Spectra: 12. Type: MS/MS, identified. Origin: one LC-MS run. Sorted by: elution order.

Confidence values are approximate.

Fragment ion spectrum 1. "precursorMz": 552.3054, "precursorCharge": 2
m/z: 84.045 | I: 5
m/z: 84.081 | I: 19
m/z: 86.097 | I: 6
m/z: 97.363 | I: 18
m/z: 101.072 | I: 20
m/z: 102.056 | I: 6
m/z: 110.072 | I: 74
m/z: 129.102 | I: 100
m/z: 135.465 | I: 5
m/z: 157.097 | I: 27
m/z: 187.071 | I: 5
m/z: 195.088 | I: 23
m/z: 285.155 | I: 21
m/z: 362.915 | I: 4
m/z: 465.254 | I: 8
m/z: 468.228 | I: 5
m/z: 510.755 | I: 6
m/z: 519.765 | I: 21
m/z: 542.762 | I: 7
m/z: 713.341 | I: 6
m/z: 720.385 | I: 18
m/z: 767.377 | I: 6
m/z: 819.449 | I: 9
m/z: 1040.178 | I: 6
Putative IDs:
* GVQVATTTQAK: 90%
Theoretical neutral mass: 1102.5982 Da
Precursor mass error: -1.8 ppm
Order taken from the database: G1-V2, A5-K11
Fragment assignments:
a2: 129.102
b2: 157.097
b3: 285.155
immonium Q: 101.072
immonium K-NH3: 84.081
y7: 720.385
y8: 819.449
y9-H2O 2+: 465.254
immonium Q-NH3: 84.045

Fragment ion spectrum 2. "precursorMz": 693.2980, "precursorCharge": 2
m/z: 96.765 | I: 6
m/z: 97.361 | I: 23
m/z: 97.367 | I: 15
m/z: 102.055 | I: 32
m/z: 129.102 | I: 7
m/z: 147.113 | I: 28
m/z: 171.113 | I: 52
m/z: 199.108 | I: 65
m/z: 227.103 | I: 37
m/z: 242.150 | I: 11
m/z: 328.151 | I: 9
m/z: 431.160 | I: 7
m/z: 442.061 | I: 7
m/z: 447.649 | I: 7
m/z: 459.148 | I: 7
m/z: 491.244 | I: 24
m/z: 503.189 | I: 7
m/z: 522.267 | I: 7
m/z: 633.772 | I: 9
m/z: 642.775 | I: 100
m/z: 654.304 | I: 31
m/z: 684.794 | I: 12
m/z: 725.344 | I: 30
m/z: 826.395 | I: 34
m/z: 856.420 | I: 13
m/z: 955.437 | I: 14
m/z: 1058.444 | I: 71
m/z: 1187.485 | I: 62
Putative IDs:
* TPECETAYNTEK: 90%
Fragment assignments:
y11 2+: 642.775
y9: 1058.444
b2: 199.108
y10: 1187.485
a2: 171.113
int(PE): 227.103
y7: 826.395
immonium E: 102.055
y5: 654.304
y6: 725.344
y1: 147.113
y4: 491.244
y8: 955.437
y11-H2O 2+: 633.772
b3: 328.151
y1-H2O: 129.102
b4: 431.160

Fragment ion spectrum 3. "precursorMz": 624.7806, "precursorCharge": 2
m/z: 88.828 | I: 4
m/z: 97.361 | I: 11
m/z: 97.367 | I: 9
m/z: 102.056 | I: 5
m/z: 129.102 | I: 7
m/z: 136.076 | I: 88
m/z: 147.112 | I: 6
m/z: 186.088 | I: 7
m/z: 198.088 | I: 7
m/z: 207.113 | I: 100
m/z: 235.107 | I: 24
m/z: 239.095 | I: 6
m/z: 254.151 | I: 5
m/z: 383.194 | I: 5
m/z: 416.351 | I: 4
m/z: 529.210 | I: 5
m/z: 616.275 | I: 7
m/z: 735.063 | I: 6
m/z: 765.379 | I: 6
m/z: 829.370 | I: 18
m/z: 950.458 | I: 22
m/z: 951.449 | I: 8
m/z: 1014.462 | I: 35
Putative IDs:
* AYGGAYDVM[Oxidation]ASK: 90%
Theoretical neutral mass: 1247.5492 Da
Precursor mass error: -2.1 ppm
Order taken from the database: A1-Y2, G3-A5, Y6-S11
Fragment assignments:
a2: 207.113
immonium Y: 136.076
y10: 1014.462
b2: 235.107
y10-CH4SO: 950.458
y7: 829.370
int(GGA): 186.088
y1-H2O: 129.102
prec-NH3 2+: 616.275
y7-CH4SO: 765.379
y1: 147.112

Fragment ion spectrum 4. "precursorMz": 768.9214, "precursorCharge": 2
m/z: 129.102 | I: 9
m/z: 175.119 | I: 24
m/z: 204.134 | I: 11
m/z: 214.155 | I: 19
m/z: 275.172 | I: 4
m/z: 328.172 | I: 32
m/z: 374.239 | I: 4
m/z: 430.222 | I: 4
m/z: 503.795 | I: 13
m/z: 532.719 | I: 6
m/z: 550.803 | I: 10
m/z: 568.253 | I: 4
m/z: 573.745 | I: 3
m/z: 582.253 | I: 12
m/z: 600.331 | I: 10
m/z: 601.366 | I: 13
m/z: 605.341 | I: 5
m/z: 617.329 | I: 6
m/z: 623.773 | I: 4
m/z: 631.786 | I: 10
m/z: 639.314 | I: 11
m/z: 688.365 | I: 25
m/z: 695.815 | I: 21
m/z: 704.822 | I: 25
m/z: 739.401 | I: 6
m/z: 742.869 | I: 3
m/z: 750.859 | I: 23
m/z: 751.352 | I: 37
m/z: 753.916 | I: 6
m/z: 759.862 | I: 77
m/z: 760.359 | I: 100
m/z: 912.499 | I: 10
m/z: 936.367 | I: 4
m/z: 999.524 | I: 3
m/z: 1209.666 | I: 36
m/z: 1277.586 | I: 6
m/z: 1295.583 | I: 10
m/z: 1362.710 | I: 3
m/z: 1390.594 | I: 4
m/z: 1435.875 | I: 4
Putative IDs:
* GNRPLSPHLQVYR: 99%
Theoretical neutral mass: 1535.8321 Da
Precursor mass error: -2.5 ppm
Order taken from the database: G1-R3, P4-L5, P7-H8, L9-Q10
Fragment assignments:
y10: 1209.666
b3: 328.172
y1: 175.119
b11 2+: 600.331
y7: 912.499
b10 2+: 550.803
y10 2+: 605.341
b8 2+: 430.222
y8: 999.524
b12: 1362.710

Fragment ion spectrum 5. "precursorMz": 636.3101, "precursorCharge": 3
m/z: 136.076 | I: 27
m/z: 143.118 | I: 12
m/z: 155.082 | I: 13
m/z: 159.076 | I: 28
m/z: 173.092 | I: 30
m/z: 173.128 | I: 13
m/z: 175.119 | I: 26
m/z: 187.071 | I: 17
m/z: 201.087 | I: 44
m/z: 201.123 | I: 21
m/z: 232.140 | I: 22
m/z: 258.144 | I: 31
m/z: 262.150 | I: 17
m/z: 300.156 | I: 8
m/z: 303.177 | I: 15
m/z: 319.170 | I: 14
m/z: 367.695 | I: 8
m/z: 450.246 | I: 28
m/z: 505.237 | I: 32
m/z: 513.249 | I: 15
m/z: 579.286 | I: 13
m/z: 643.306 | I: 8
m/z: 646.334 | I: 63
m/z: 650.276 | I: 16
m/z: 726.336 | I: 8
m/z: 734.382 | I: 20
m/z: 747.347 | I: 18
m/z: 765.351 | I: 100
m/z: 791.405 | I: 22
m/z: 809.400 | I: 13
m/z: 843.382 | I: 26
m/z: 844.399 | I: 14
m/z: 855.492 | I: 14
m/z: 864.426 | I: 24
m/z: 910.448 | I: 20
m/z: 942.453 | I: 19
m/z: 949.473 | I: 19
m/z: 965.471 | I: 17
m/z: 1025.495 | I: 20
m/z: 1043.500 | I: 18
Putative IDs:
* GENFGKEPVGTGPYAVER: 90%
Theoretical neutral mass: 1905.9221 Da
Precursor mass error: -7.1 ppm
Order taken from the database: G1-E2, N3-V9, G10-T11, Y14-E17
Fragment assignments:
int(VGT): 258.144
a2: 159.076
immonium Y: 136.076
y1: 175.119
y7: 791.405
y6: 734.382
y9: 949.473
b2: 187.071
y5 2+: 319.170
int(AVE): 300.156
y6 2+: 367.695

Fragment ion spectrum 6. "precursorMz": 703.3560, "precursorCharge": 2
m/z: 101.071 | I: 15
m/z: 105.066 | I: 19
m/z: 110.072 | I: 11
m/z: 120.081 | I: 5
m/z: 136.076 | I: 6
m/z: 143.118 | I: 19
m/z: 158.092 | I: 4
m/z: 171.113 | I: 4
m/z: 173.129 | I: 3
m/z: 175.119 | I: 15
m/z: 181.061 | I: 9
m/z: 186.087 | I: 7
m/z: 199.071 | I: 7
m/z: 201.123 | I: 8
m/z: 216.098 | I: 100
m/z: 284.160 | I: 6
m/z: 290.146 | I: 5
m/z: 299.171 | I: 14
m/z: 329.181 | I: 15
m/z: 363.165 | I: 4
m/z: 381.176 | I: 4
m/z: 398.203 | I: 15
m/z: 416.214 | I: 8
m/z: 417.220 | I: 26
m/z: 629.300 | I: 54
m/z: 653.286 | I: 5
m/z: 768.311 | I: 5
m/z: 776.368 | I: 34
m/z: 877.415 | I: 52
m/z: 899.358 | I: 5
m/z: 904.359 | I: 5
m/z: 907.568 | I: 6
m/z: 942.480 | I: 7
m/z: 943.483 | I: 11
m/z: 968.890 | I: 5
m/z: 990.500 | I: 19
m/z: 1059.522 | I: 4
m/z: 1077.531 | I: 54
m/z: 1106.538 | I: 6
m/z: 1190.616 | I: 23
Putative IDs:
* SQISLTFPDGNAR: 99%
Theoretical neutral mass: 1404.6997 Da
Precursor mass error: -1.6 ppm
Order taken from the database: S1-Q2, P8-D9, G10-A12
Fragment assignments:
b2: 216.098
y10: 1077.531
y6: 629.300
y8: 877.415
y7: 776.368
y4: 417.220
y11: 1190.616
y9: 990.500
immonium Q: 101.071
y1: 175.119
b3: 329.181
b4-H2O: 398.203
int(IS): 201.123
b4: 416.214
b2-NH3: 199.071
int(NA): 186.087
immonium F: 120.081
y10-H2O: 1059.522
y1-NH3: 158.092
int(IS-CO): 173.129

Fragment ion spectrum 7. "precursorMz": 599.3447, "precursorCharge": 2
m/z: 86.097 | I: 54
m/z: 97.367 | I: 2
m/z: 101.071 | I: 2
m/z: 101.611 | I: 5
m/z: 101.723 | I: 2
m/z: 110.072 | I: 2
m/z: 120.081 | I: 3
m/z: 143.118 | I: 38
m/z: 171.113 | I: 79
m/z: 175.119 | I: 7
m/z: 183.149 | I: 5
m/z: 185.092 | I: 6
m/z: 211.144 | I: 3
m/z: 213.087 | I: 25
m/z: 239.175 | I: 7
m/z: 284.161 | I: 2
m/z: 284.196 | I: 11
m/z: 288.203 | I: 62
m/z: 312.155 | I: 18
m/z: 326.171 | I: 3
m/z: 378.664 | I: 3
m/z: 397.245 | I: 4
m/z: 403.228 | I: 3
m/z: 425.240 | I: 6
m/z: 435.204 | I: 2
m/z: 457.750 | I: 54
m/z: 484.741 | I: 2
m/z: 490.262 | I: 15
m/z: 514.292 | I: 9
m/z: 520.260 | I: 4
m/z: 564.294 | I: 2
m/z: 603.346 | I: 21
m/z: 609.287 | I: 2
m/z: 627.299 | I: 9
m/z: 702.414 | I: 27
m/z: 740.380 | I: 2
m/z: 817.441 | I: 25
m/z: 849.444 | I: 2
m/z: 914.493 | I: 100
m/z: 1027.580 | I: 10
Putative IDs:
* AVLPDVLSDIR: 99%
Theoretical neutral mass: 1196.6765 Da
Precursor mass error: -1.4 ppm
Order taken from the database: A1-V2
Fragment assignments:
y8: 914.493
b2: 171.113
y2: 288.203
y8 2+: 457.750
immonium L/I: 86.097
a2: 143.118
y6: 702.414
int(PD): 213.087
y7: 817.441
y5: 603.346
int(PDV): 312.155
y4: 490.262
b3: 284.196
y9: 1027.580
int(PDVLSD): 627.299
y9 2+: 514.292
y1: 175.119
int(VLPD): 425.240
int(PD-CO): 185.092
int(LP-CO): 183.149
int(LPD): 326.171
int(LP): 211.144
y3: 403.228

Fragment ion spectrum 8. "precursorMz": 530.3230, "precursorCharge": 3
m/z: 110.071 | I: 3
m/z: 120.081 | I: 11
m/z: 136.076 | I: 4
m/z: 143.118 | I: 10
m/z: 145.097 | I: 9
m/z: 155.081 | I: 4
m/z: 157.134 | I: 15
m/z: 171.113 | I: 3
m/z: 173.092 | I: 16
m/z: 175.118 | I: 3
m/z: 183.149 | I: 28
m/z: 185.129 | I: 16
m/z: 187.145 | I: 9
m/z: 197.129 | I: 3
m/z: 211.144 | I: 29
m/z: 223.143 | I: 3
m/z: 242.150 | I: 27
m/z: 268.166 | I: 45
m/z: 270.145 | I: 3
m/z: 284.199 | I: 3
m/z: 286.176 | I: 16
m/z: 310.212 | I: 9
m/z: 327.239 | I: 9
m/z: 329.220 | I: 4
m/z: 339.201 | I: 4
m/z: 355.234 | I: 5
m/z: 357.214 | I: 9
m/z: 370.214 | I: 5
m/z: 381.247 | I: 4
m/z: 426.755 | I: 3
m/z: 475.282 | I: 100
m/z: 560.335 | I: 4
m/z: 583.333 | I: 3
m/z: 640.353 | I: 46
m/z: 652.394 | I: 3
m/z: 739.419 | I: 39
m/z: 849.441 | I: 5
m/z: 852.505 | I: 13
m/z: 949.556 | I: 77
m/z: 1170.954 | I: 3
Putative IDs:
* ATLALGLPLVGSHLAR: 99%
Theoretical neutral mass: 1587.9461 Da
Precursor mass error: +0.7 ppm
Order taken from the database: A1-T2, G6-L7, S12-A15
Fragment assignments:
y9 2+: 475.282
y9: 949.556
y6: 640.353
b3-H2O: 268.166
y7: 739.419
int(LP): 211.144
int(LP-CO): 183.149
int(ALG): 242.150
b2: 173.092
b3: 286.176
int(LA): 185.129
int(LA-CO): 157.134
y8: 852.505
int(LG-CO): 143.118
b4: 357.214
a2: 145.097
int(PLV): 310.212
y7 2+: 370.214
int(LALG): 355.234
b4-H2O: 339.201
int(LGLP): 381.247
b2-H2O: 155.081
y11 2+: 560.335
a4: 329.220
y8 2+: 426.755
y1: 175.118
y13 2+: 652.394
y5: 583.333
int(LGL): 284.199
immonium H: 110.071
int(LG): 171.113

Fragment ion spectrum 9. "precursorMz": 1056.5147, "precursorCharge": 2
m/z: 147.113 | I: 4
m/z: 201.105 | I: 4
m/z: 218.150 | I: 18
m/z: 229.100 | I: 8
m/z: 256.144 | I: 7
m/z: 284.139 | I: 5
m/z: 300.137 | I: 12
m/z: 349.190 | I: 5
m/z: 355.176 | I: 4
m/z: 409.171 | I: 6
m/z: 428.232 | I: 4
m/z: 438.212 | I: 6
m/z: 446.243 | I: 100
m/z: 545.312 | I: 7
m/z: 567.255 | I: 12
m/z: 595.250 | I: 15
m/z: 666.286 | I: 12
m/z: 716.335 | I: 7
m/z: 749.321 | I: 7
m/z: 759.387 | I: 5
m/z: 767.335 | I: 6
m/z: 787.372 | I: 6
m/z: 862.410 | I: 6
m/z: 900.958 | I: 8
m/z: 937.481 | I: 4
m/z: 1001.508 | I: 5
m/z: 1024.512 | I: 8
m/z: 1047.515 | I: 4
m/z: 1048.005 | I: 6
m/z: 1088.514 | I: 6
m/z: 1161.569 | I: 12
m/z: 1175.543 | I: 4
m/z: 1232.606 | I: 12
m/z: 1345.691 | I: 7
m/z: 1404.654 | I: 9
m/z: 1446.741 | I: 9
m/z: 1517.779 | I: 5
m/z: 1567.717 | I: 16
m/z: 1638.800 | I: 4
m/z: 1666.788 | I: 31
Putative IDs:
* [Gln->pyro-Glu]-QEAPWATLAHSTQYVPMAK: 99%
Theoretical neutral mass: 2111.0146 Da
Precursor mass error: +0.1 ppm
Order taken from the database: Q1-A3, T12-Q13
Fragment assignments:
y4: 446.243
b15: 1666.788
y2: 218.150
b14: 1567.717
b5: 595.250
y10: 1161.569
y11: 1232.606
a5: 567.255
int(PMA): 300.137
b6: 666.286
b13: 1404.654
y13: 1446.741
y9: 1024.512
y16 2+: 900.958
int(PM): 229.100
int(PW-CO): 256.144
b7-H2O: 749.321
y12: 1345.691
y5: 545.312
b10: 1088.514
b7: 767.335
b8-H2O: 862.410
b4: 409.171
prec-NH3 2+: 1048.005
int(PW): 284.139
y14: 1517.779
y14 2+: 759.387
y3: 349.190
int(APW): 355.176
y1: 147.113
b11: 1175.543
int(PM-CO): 201.105
y8: 937.481
prec-H2O 2+: 1047.515
y4-H2O: 428.232

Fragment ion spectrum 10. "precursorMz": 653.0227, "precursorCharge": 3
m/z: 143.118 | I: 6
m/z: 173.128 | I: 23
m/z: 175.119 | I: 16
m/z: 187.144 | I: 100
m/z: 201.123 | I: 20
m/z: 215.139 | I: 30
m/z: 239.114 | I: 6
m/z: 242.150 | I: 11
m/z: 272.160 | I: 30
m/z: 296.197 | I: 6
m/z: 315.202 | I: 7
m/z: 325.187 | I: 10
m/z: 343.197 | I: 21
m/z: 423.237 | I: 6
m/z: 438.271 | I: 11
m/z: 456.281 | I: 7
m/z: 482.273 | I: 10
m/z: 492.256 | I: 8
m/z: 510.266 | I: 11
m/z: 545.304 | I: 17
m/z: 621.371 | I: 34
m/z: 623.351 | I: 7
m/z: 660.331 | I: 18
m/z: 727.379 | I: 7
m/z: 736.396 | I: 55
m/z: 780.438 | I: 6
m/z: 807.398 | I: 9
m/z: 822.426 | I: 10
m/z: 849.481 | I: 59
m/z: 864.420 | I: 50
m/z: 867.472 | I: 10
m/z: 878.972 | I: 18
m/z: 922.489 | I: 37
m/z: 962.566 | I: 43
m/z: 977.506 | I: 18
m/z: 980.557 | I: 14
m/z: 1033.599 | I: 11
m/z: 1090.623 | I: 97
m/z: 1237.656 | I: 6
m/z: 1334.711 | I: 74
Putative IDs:
* ISLATHPFLLGFDQLER: 99%
Theoretical neutral mass: 1956.0469 Da
Precursor mass error: -0.3 ppm
Order taken from the database: A4-H6, Q14-E16
Fragment assignments:
y11: 1334.711
y7: 864.420
y16 2+: 922.489
int(SLA): 272.160
a2: 173.128
b2: 201.123
y15 2+: 878.972
y5: 660.331
y8: 977.506
y4: 545.304
y1: 175.119
b9: 980.557
int(QL): 242.150
b8: 867.472
y14 2+: 822.426
y6: 807.398
y12-H2O 2+: 727.379
b6: 623.351
int(LATH): 423.237
int(TH): 239.114
b3-H2O: 296.197
y10: 1237.656

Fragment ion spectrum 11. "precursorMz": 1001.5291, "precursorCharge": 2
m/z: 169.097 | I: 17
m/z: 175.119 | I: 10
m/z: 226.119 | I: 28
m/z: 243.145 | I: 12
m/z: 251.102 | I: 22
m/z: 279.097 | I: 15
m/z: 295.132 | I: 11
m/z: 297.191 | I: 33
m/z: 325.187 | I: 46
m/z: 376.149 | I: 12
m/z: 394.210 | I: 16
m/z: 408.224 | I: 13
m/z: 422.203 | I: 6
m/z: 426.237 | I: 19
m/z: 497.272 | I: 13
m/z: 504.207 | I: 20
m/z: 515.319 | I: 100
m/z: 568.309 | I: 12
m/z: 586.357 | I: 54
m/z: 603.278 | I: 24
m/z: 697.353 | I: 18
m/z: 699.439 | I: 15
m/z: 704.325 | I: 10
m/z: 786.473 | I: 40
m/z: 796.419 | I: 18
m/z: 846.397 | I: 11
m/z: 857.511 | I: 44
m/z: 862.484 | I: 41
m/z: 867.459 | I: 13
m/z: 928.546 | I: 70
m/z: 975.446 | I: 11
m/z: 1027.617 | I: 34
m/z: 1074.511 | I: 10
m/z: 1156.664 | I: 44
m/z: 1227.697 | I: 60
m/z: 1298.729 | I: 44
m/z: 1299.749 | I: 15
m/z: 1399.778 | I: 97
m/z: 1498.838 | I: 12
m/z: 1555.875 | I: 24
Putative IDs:
* DYPAGVTAAEVAASIAPSLAK: 99%
Theoretical neutral mass: 2001.0419 Da
Precursor mass error: +0.9 ppm
Order taken from the database: D1-Y2, P17-K21
Fragment assignments:
y5: 515.319
y15: 1399.778
y10: 928.546
y13: 1227.697
y6: 586.357
int(PAGV): 325.187
y9: 857.511
y14: 1298.729
y12: 1156.664
y19 2+: 862.484
y8: 786.473
y11: 1027.617
int(PAG): 226.119
b6: 603.278
y17: 1555.875
a2: 251.102
b5: 504.207
int(PAGVT): 426.237
int(PA): 169.097
y7: 699.439
b2: 279.097
int(PAGVTA): 497.272
y16: 1498.838
b3: 376.149
b9: 846.397
b10: 975.446
b7: 704.325
b11: 1074.511

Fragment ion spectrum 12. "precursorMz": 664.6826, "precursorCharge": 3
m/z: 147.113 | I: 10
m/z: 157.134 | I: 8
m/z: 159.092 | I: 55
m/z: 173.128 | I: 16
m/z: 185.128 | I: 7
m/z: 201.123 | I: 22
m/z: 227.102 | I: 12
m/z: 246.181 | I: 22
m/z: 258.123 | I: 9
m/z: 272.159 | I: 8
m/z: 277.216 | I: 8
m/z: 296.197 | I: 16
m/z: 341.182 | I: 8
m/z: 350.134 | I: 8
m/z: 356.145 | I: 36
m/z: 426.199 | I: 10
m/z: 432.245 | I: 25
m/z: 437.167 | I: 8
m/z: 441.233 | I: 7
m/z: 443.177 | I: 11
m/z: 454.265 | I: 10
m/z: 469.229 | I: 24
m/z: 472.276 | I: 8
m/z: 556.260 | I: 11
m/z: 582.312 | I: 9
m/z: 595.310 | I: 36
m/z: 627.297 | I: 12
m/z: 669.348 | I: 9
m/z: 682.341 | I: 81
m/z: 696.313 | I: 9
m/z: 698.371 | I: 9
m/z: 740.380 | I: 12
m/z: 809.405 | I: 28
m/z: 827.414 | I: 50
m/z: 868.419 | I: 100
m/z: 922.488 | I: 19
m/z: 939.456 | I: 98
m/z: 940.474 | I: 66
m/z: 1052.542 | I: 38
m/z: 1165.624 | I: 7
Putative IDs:
* ISLASPEEILAWSYGEVK: 99%
Theoretical neutral mass: 1991.0252 Da
Precursor mass error: +0.4 ppm
Order taken from the database: I1-S2, L3-S5, P6-E7, G15-E16
Fragment assignments:
y7: 868.419
y8: 939.456
y6: 682.341
immonium W: 159.092
b8: 827.414
y9: 1052.542
int(PEE): 356.145
y5: 595.310
b8-H2O: 809.405
y4: 432.245
int(PEEI): 469.229
b2: 201.123
y2: 246.181
b9-H2O: 922.488
a2: 173.128
b3-H2O: 296.197
int(PE): 227.102
int(SPEE): 443.177
y1: 147.113
b5-H2O: 454.265
y7-NH3 2+: 426.199
int(PEEIL): 582.312
int(AW): 258.123
b7: 698.371
int(SYGE): 437.167
int(LA-CO): 157.134
int(SLA): 272.159
b5: 472.276
int(YGE): 350.134
y10: 1165.624
int(LA): 185.128

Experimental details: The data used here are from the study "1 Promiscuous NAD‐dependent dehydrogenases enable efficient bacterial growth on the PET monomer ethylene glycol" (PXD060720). Sample organism: Paracoccus denitrificans SD1. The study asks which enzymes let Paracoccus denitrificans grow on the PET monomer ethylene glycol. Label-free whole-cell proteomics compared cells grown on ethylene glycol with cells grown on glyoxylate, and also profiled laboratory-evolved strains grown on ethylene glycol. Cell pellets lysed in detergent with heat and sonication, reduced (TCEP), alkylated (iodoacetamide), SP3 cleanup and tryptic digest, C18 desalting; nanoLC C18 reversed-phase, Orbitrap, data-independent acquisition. Digestion: trypsin. The spectra come from Orbitrap Exploris 480, and fragmentation was by HCD.